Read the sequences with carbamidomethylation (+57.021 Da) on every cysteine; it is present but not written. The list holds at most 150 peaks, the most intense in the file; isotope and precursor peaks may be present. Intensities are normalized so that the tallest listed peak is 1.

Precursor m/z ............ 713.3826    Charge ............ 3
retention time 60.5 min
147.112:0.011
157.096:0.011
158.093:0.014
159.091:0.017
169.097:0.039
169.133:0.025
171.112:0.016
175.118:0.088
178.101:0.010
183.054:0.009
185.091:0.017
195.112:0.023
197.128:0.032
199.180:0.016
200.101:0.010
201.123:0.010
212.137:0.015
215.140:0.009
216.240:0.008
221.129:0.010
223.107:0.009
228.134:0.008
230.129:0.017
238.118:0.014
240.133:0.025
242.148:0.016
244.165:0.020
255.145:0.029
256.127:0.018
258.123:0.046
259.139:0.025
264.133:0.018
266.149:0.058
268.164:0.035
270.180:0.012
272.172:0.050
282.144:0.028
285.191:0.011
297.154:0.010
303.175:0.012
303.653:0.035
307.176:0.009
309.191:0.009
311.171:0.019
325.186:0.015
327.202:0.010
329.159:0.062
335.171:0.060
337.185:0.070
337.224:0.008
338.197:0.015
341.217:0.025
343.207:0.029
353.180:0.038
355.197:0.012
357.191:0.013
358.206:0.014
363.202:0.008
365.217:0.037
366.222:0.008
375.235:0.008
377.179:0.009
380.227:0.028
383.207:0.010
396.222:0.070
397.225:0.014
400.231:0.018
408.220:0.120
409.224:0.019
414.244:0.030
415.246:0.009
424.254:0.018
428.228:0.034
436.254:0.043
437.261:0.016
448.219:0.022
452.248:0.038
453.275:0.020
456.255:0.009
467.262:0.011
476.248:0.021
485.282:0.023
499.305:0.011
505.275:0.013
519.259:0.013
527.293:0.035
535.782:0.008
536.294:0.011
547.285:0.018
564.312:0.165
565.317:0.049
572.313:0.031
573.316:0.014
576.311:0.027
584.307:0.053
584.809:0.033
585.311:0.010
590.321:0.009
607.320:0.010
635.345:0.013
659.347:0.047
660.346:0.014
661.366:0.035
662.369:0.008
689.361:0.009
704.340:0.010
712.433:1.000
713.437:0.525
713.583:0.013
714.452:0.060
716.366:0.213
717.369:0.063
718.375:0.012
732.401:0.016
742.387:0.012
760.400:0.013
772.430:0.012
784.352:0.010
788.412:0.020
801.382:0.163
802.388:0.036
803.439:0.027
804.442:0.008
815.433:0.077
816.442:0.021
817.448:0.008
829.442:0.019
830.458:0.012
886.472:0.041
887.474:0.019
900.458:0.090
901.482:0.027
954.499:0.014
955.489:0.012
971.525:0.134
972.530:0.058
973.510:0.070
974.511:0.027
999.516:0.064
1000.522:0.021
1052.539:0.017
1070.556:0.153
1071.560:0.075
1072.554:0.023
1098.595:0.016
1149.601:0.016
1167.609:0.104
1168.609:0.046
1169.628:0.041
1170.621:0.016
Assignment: PAPVAQPPAAAPPSAVGSSAAAPR - 90%
Mods: none
Molecular formula: C94H152N28O29
Share of listed intensity explained: 47%
Neutral mass: 2137.126 Da
Fragment annotation: 175.118 y1, 272.172 y2, 343.207 y3, 414.244 y4, 485.282 y5, 572.313 y6, 659.347 y7, 716.366 y8, 815.433 y9, 408.220 y9++, 886.472 y10, 973.510 y11, 1070.556 y12, 535.782 y12++, 1167.609 y13, 584.307 y13++, 169.097 b2, 266.149 b3, 365.217 b4, 436.254 b5, 564.312 b6, 661.366 b7, 971.525 b11, 158.093 y1-NH3, 255.145 y2-NH3, 955.489 y11-H2O, 1052.539 y12-H2O, 1149.601 y13-H2O, 547.285 b6-NH3, 954.499 b11-NH3, 337.224 a4, 157.096 VG internal, 169.133 PV-CO internal, 171.112 VA internal, 185.091 PS internal, 195.112 PP internal, 197.128 PV internal, 200.101 AQ internal, 228.134 AVG internal, 238.118 PSA-H2O internal, 240.133 PAA internal, 256.127 PSA internal, 264.133 PPS-H2O internal, 268.164 APV internal, 282.144 PPS internal, 297.154 AQP internal, 311.171 PAAA internal, 337.185 PPAA internal, 353.180 APPS internal, 355.197 PSAV internal, 396.222 PVAQ internal, 452.248 PPSAV internal, 505.275 PPAAAP internal, 366.222 b4 13C, 397.225 PVAQ internal 13C, 415.246 y4 13C, 437.261 b5 13C, 565.317 b6 13C, 573.316 y6 13C, 584.809 y13++ 13C, 585.311 y13++ 13C2, 660.346 y7 13C, 662.369 b7 13C, 717.369 y8 13C, 718.375 y8 13C2, 816.442 y9 13C, 817.448 y9 13C2, 887.474 y10 13C, 972.530 b11 13C, 974.511 y11 13C, 1071.560 y12 13C, 1072.554 y12 13C2, 1168.609 y13 13C

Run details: Organisms in this study: Caenorhabditis elegans and Homo sapiens. The proteins were cleaved with trypsin. Instrument: Q Exactive HF (fragmentation by HCD).